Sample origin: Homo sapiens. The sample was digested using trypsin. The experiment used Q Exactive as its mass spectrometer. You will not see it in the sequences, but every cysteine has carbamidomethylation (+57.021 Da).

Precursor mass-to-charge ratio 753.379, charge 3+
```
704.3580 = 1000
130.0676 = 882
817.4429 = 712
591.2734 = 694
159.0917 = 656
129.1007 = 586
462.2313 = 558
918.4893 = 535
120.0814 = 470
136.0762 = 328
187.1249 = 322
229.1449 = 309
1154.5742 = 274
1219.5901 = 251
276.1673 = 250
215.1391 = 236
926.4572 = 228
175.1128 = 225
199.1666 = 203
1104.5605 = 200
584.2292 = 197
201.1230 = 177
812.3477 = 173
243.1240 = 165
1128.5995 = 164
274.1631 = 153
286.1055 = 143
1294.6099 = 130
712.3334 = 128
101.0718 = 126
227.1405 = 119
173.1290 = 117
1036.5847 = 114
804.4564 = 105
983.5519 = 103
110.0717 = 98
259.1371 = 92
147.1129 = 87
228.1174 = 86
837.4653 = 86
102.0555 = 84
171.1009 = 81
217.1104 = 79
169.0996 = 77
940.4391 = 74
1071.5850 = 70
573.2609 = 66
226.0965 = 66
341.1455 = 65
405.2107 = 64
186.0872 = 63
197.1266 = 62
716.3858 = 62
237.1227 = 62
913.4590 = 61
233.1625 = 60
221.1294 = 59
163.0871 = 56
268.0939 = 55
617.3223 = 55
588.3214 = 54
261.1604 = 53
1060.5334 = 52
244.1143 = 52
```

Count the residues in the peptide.
Residues: 19.

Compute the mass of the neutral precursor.
Taking the proton mass 1.00728 off the m/z and then multiplying by 3 gives 2257.115 Da.

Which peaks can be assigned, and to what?
y6 (704.36); y7 (817.44); y5 (591.27); immonium W (159.09); y4 (462.23); y8 (918.49); b10 (1154.57); y10 (1219.59); y2 (276.17); b2 (215.14); b8 (926.46); y9 (1104.56); internal PENQD (584.23); immonium Q (101.07); y2-17 (259.14); immonium E (102.06); y5-18 (573.26); internal PEN (341.15); y3 (405.21); b2-18 (197.13)

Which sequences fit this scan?
LTKPENQDIDWTLLEGETR
Probability: 99%
Other contenders: n/a

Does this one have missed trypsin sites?
Missed sites: 0.

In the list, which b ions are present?
b2, b8 and b10.

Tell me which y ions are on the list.
y2, y3, y4, y5, y6, y7, y8, y9 and y10.

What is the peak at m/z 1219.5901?
Assignment for m/z 1219.5901: y10, i.e. the last 10 residues (DWTLLEGETR), charge 1+.